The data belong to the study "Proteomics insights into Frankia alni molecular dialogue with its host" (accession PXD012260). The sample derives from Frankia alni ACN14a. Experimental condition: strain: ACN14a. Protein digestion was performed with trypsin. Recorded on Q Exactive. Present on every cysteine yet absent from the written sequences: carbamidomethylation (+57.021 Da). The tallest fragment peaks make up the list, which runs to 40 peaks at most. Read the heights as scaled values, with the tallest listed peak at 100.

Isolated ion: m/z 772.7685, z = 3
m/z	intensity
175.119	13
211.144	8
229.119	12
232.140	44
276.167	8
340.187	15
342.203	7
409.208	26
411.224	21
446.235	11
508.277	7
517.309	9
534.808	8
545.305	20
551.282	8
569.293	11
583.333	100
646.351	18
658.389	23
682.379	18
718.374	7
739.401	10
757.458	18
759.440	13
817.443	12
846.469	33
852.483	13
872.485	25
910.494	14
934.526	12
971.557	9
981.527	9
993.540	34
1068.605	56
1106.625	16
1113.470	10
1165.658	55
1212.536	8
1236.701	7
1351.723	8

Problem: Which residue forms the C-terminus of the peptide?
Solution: R, arginine.

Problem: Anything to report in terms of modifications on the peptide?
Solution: No modification to report.

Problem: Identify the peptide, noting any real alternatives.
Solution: VAPLEASALLDAPPVDVIVVDGR [99%]

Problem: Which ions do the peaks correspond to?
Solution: 175.12 -> y1, 211.14 -> int(PL), 229.12 -> int(LD), 232.14 -> y2, 340.19 -> int(PLE), 342.20 -> int(LLD), 409.21 -> int(PPVD), 411.22 -> int(APLE), 446.24 -> y4, 508.28 -> int(PPVDV), 534.81 -> y10++, 545.31 -> y5, 569.29 -> int(PLEASA), 583.33 -> y11++, 658.39 -> y6, 739.40 -> b8, 757.46 -> y7, 852.48 -> b9, 872.49 -> y8, 971.56 -> y9, 1068.61 -> y10, 1165.66 -> y11, 1236.70 -> y12, 1351.72 -> y13

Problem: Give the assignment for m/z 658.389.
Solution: The peak at m/z 658.389 is assigned to y6, which represents the last 6 residues (IVVDGR), charge 1+.